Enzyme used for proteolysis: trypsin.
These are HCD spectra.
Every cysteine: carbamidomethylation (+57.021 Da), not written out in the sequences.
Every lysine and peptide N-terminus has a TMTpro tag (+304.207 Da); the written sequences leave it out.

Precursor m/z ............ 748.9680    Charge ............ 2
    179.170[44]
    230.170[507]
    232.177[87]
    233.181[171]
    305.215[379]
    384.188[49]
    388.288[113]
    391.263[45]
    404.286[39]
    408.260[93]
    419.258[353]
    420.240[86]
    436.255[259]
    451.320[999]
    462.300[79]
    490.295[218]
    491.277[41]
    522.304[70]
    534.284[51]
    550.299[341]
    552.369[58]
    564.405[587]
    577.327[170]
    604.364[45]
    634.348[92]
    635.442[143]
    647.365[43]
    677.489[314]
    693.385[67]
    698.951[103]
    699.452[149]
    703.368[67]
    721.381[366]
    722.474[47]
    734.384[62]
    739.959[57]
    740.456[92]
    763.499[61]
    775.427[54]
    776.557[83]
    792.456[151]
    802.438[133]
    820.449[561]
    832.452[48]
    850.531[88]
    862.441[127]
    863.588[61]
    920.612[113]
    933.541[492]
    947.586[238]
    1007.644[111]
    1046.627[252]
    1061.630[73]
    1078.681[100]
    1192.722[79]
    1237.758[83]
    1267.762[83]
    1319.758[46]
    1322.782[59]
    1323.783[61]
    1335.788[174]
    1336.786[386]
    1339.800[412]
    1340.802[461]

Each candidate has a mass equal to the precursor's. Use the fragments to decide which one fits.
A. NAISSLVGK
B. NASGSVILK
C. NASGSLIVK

Candidate B.

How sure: 0.99
Explained peaks: 451.320 y1, 564.405 y2, 677.489 y3, 776.557 y4, 863.588 y5, 920.612 y6, 1007.644 y7, 1078.681 y8, 419.258 b1, 490.295 b2, 577.327 b3, 634.348 b4, 721.381 b5, 820.449 b6, 933.541 b7, 1046.627 b8, 703.368 b5-H2O, 802.438 b6-H2O, 391.263 a1, 462.300 a2, 693.385 a5, 792.456 a6, 739.959 p-H2O^2+, 740.456 p-NH3^2+, 305.215 tag ion